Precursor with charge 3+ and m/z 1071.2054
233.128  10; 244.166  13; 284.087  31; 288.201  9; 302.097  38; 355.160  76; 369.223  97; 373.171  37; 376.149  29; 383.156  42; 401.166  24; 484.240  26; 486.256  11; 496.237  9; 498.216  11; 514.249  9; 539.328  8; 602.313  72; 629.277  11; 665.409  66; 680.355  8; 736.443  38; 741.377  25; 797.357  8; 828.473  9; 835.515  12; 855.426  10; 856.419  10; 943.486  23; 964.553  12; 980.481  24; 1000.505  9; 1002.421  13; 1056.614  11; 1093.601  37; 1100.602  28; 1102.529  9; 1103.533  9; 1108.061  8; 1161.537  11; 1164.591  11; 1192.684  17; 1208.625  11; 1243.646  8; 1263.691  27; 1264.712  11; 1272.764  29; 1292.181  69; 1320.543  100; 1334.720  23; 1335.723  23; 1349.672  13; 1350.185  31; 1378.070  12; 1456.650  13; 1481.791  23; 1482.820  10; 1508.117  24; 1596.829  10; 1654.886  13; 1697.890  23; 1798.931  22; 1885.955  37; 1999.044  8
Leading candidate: EGDVLDPASLDTLSTTDFAAVEEVAPAKPPR, 99%
Error: +0.4 ppm
Intensity explained: 58%
Bonds covered: 23 of 30
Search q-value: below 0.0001
Organism: Mus musculus
Neutral mass: 3210.594 Da
Order taken from the database: E1-D3, D11-T12, P26-K28, P29-R31
Fragment ions: y_3 369.223, y_6 665.409, y_7 736.443, y_8 835.515, y_9 964.553, y_10 1093.601, y_11 1192.684, y_12 1263.691, y_13 1334.720, y_14 1481.791, y_15 1596.829, y_16 1697.890, y_17 1798.931, y_18 1885.955, y_18^2 943.486, y_19 1999.044, y_21^2 1108.061, y_22^2 1164.591, y_24^2 1243.646, y_25^2 1292.181, y_26^2 1349.672, b_3 302.097, b_4 401.166, b_5 514.249, b_6 629.277, b_8 797.357, b_3-H2O 284.087, b_4-H2O 383.156, b_5-H2O 496.237, a_4 373.171, a_5 486.256, int(PASLD) 484.240, y_13+i 1335.723, y_26^2+i 1350.185

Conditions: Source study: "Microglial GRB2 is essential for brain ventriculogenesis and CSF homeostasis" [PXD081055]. Material from Mus musculus was analysed. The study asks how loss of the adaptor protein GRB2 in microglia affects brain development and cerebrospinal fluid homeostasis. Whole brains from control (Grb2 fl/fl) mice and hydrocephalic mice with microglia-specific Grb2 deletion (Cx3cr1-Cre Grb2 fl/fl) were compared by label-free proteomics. Conditions of this sample: material: whole brain; genotype: wild type (Grb2 fl/fl control). Digestion of the proteins employed trypsin. Data were collected with HCD fragmentation on Q Exactive Plus.